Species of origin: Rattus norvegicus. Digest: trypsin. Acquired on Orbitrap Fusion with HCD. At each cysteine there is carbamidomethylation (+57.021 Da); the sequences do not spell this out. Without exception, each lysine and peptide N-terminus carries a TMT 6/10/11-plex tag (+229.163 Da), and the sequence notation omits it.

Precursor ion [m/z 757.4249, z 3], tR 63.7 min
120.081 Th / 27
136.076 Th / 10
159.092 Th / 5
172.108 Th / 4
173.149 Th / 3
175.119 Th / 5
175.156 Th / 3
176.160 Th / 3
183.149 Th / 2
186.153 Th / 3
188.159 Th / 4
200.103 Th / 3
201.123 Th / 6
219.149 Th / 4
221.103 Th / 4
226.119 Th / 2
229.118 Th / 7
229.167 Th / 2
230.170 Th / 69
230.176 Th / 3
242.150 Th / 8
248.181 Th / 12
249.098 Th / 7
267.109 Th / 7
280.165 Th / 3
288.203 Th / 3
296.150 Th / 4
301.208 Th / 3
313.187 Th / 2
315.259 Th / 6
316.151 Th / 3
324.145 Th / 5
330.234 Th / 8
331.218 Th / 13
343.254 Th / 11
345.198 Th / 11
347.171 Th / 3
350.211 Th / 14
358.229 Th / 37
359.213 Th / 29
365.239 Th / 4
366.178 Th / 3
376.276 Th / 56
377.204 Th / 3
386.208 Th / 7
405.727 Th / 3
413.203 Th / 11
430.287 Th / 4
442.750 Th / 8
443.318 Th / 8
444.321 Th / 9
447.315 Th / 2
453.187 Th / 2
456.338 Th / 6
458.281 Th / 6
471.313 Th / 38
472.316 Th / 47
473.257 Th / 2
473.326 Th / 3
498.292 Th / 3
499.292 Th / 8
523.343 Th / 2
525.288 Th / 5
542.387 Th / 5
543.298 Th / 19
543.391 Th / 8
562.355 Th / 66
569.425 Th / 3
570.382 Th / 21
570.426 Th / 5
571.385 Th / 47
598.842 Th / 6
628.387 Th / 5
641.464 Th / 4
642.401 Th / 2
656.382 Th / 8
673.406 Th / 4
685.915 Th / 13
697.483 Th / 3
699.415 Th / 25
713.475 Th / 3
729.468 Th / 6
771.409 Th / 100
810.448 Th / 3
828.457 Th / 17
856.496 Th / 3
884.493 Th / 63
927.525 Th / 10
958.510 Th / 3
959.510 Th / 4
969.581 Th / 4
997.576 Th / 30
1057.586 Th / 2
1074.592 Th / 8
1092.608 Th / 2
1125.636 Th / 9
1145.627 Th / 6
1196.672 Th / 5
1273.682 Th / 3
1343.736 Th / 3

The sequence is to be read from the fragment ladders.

Charge 3+ and m/z 757.4249 put the neutral mass of the precursor at 2269.253 Da.

y ladder from the C-terminus, baseline water + proton = 19.018:
y1 376.276: +357.258 = K(+229.16)
y2 562.355: +186.079 = W
y3 699.415: +137.060 = H
y4 828.457: +129.042 = E
y5 927.525: +99.068 = V
y6 1074.592: +147.067 = F
y7 1145.627: +71.035 = A
y8 1273.682: +128.055 = Q
Gap between the last y ion and the whole peptide (MH+): 996.58 = an unassigned stretch

b ladder as read from the N-terminus, with a proton (1.007) as the base:
b1 359.213: +358.206 = E with the terminal +229.16
b3 543.298: +184.085 = possibly P + S
b4 656.382: +113.084 = L/I
b5 771.409: +115.027 = D
b6 884.493: +113.084 = L/I
b7 997.576: +113.083 = L/I
b8 1125.636: +128.060 = Q
b9 1196.672: +71.036 = A
b10 1343.736: +147.064 = F

That gives E[gap 184.085]LDLLQAFVEHWK; these steps do not settle the rest. L = Leu or Ile.

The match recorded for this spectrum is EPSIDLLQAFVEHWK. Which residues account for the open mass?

The gap of 184.085 is PS, calculated 184.085.
Total: 2269.251 Da calculated, 2269.253 Da from the precursor.

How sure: 99%
Marked peaks: {"y1": 376.276, "y2": 562.355, "y3": 699.415, "y3^2+": 350.211, "y4": 828.457, "y5": 927.525, "y6": 1074.592, "y7": 1145.627, "y8": 1273.682, "b1": 359.213, "b3": 543.298, "b4": 656.382, "b5": 771.409, "b6": 884.493, "b7": 997.576, "b8": 1125.636, "b9": 1196.672, "b10": 1343.736, "y4-H2O": 810.448, "y4-H2O^2+": 405.727, "b3-H2O": 525.288, "a1": 331.218, "a4": 628.387, "a6": 856.496, "a7": 969.581, "int. QA-CO": 172.108, "int. QA": 200.103, "int. SI": 201.123, "int. ID": 229.118, "int. LQ": 242.150, "int. EH-H2O": 249.098, "int. EH": 267.109, "int. HW-CO": 296.150, "int. LQA": 313.187, "int. SID": 316.151, "int. HW": 324.145, "int. QAF": 347.171, "int. VEH": 366.178, "int. PSID": 413.203, "int. EHW": 453.187, "imm F": 120.081, "imm W": 159.092, "tag ion": 230.170}